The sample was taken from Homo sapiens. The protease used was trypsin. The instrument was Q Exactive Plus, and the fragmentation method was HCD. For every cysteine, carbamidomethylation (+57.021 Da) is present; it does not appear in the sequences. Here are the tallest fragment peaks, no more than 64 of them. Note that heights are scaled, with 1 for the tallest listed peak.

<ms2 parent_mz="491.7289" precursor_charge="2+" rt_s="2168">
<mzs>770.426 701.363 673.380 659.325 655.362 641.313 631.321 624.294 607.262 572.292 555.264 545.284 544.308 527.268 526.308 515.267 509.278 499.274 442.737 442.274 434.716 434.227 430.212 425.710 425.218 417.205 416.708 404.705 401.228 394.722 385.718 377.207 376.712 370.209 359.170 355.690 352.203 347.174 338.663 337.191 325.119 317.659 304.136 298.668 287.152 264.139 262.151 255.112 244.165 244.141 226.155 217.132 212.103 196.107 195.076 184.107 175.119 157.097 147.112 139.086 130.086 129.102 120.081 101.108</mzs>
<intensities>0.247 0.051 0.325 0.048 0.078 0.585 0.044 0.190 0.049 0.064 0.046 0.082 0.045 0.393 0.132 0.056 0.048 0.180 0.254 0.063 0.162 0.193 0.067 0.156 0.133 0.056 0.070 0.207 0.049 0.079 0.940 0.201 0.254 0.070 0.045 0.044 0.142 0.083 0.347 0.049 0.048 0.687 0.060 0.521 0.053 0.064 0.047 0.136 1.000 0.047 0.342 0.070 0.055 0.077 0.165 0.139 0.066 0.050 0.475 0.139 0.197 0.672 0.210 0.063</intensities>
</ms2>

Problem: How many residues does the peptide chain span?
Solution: 8 residues long.

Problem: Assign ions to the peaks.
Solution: 147.11: y1 +K, 244.17: y2 +P, 212.10: b2 +NP, 359.17: b3 +F, 515.27: b4 +R, 572.29: b5 +G, 129.10: y1-H2O, 130.09: y1-NH3, 226.16: y2-H2O, 370.21: y4-H3PO4, 526.31: y5-H3PO4, 607.26: y5-NH3, 304.14: y5-NH3^2+, 673.38: y6-H3PO4, 337.19: y6-H3PO4^2+, 770.43: y7-H3PO4, 385.72: y7-H3PO4^2+, 195.08: b2-NH3, 555.26: b5-NH3, 641.31: b6-H3PO4, 184.11: a2, 442.74: p-H3PO4^2+, 401.23: PFR internal, 101.11: immonium K, 120.08: immonium F

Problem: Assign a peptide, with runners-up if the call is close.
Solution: NPFRGS[Phospho]PK (confidence 99%)

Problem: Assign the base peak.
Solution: m/z 244.165 corresponds to y2, i.e. the last 2 residues (PK), charge 1+.